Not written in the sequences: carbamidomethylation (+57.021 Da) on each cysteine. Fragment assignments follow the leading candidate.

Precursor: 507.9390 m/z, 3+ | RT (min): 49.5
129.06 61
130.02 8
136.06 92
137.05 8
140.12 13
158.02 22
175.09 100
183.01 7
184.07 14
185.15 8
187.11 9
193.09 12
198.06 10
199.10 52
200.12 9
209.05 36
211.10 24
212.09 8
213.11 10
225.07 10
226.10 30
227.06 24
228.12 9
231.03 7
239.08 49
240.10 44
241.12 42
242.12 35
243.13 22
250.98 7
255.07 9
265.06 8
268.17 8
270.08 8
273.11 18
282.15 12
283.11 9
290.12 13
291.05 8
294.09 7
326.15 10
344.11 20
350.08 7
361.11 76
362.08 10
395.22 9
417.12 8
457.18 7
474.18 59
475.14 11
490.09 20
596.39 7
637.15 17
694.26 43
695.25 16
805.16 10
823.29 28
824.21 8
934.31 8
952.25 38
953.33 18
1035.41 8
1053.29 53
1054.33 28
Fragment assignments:
y1	175.09
y2	290.12
y3	361.11
y4	474.18
y5	637.15
y6	694.26
y7	823.29
y8	952.25
y9	1053.29
b6^2	350.08
y1-17	158.02
y2-17	273.11
y3-17	344.11
y4-17	457.18
y8-18	934.31
y9-18	1035.41
b2-18	209.05
a2	199.10
imm Y	136.06
y3 isotope	362.08
y4 isotope	475.14
y6 isotope	695.25
y7 isotope	824.21
y8 isotope	953.33
y9 isotope	1054.33
Rank 1: LLNKTEQ(+0.98)GYIADR
Conf.: 95%
Molecular formula: C66H108N18O23
Mass error: +7.7 ppm
Matched intensity: 56%
Backbone bonds with an ion: 9 of 12
Residues whose order the peaks leave open: L1-K4

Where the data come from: Species listed for the study: Vibrio cholerae O1 biovar El Tor str. N16961 and Vibrio phage ICP1_2006_E. Experimental condition: strain: ICP1_2006_Dha_E deltaCRISPR deltacas2-3; material: purified ICP1 virions; genotype: PLE-negative host; treatment: infection with ICP1_2006_Dha_E deltaCRISPR deltacas2-3 at MOI 2.5. The sample was digested using trypsin. Instrument used: Orbitrap Fusion Lumos. Fragmentation used: HCD. Expect fragment mass errors of up to 0.5 m/z.